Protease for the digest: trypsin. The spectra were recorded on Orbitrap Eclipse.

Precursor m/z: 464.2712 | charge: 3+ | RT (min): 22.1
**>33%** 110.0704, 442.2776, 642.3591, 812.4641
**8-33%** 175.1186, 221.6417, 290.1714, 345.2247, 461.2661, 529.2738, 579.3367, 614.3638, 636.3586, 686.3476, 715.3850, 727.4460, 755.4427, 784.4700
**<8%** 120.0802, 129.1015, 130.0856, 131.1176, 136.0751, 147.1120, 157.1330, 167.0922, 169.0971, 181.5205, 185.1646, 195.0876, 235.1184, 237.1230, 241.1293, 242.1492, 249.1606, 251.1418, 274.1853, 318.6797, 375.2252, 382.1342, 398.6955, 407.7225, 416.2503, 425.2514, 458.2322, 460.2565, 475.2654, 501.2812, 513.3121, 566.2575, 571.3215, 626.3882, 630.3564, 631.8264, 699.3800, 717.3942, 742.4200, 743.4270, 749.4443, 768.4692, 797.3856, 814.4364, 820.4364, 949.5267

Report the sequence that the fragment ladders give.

The precursor m/z of 464.2712 at charge 3+ translates to a neutral mass of 1389.792 Da.

y ladder as read from the C-terminus, with water plus a proton (19.018) as the base:
y1 175.1186: +156.1008 = R
y2 274.1853: +99.0667 = V
y3 345.2247: +71.0394 = A
y4 442.2776: +97.0529 = P
y5 579.3367: +137.0591 = H
y6 636.3586: +57.0219 = G
y7 749.4443: +113.0857 = L/I
Mass difference, last y ion to MH+: 641.35 = an unread stretch

The b series goes from the N-terminus, and its starting value is a proton (1.007):
b ion 529.2738: +528.2665 = an unread stretch
b ion 642.3591: +113.0853 = L/I
b ion 755.4427: +113.0836 = L/I
b ion 812.4641: +57.0214 = G
b ion 949.5267: +137.0626 = H

These steps get as far as <528.2665>LLGHPAVR, leaving the gaps open. Any L could be I.

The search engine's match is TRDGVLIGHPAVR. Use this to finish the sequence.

- TRDGV: calculated 528.266, observed 528.2665
Its calculated mass is 1389.784 Da, and the precursor gives 1389.792.

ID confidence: 99%
Fragment assignments: 442.28 = y4 | 812.46 = b8 | 110.07 = immonium H | 642.36 = b6 | 636.36 = y6 | 529.27 = b5 | 175.12 = y1 | 579.34 = y5 | 290.17 = y5^2 | 614.36 = a6 | 345.22 = y3 | 755.44 = b7 | 727.45 = a7 | 784.47 = a8 | 221.64 = y4^2 | 425.25 = y4-17 | 749.44 = y7 | 167.09 = internal-GH-28 | 501.28 = a5 | 195.09 = internal-GH | 475.27 = b9^2 | 949.53 = b9 | 318.68 = y6^2 | 274.19 = y2 | 169.10 = internal-PA | 241.13 = b2-17 | 375.23 = y7^2 | 235.12 = internal-HP